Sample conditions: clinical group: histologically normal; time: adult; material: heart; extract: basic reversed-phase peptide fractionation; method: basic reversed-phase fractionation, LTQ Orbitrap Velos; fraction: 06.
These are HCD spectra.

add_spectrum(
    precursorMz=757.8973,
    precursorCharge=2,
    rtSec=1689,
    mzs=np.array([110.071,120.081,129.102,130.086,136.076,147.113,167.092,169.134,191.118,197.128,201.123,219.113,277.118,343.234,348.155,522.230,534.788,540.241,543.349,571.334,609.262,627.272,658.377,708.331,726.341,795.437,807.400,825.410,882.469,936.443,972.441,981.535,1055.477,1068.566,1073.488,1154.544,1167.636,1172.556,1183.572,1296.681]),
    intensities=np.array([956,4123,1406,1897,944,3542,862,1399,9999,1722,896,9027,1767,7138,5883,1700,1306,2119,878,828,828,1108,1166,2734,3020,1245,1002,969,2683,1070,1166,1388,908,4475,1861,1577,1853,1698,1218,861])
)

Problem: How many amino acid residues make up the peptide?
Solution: 14 amino acid residues.

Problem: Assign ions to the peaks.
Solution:
mz,ion
191.118,a2
219.113,b2
343.234,y3
348.155,b3
1068.566,y10
120.081,imm F
147.113,y1
882.469,y8
130.086,y1-17
1073.488,b10
1167.636,y11
277.118,int(FE)
197.128,int(VP)
1172.556,b11
1154.544,b11-18
129.102,y1-18
169.134,int(VP-28)
981.535,y9
534.788,y10^2
795.437,y7
972.441,b9
658.377,y6
110.071,imm H
1055.477,b10-18
201.123,int(TV)
543.349,y5
1296.681,y12

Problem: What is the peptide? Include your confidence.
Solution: AFEVSVSHDTVPVK [99%]

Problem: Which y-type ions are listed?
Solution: y1, y3, y5, y6, y7, y8, y9, y10, y11 and y12.

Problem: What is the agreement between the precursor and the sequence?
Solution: theoretical_mz=757.8961; error=+1.6 ppm.

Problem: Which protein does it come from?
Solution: Titin (TTN, Q8WZ42), residues 2813 to 2826.

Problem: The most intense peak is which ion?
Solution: The ion at m/z 191.118 is a2, corresponding to the first 2 residues (AF), charge 1+, minus CO.